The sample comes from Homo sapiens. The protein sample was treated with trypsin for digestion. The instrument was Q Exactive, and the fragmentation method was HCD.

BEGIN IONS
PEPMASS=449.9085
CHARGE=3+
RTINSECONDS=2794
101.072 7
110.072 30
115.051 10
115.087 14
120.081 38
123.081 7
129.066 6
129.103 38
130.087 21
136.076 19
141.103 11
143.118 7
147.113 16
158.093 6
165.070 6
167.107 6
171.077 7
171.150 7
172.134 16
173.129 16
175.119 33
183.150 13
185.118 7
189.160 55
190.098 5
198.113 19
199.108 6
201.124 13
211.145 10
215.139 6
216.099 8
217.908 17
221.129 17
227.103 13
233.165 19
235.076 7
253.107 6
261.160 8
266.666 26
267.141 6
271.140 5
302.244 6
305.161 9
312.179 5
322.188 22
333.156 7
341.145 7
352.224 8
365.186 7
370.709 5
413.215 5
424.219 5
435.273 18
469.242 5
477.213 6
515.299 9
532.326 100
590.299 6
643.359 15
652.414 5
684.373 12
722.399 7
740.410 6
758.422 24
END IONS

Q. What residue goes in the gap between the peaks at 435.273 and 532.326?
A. A residue mass of 97.053, that of proline (P), matches the observed gap of 97.053.

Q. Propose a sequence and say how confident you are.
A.
#1 LSM[Oxidation]K[GG]PEPLFR (very strong)

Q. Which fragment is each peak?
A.
m/z 532.33: y4
m/z 120.08: F immonium
m/z 175.12: y1
m/z 266.67: y4++
m/z 758.42: y6
m/z 322.19: y2
m/z 435.27: y3
m/z 173.13: a2
m/z 643.36: y5-H2O
m/z 201.12: b2
m/z 515.30: y4-NH3
m/z 305.16: y2-NH3
m/z 477.21: internal SM[Oxidation]K[GG]
m/z 158.09: y1-NH3
m/z 740.41: y6-H2O
m/z 590.30: b4
m/z 469.24: internal K[GG]PE
m/z 370.71: y6-H2O++

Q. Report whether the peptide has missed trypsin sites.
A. There are none.

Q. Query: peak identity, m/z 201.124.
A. mz=201.124; ion=b2; description=the first 2 residues (LS), charge 1+

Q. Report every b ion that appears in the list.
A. b2 and b4.

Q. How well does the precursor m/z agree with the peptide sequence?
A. Referenced to the computed m/z of 449.9078, the error is +1.5 ppm.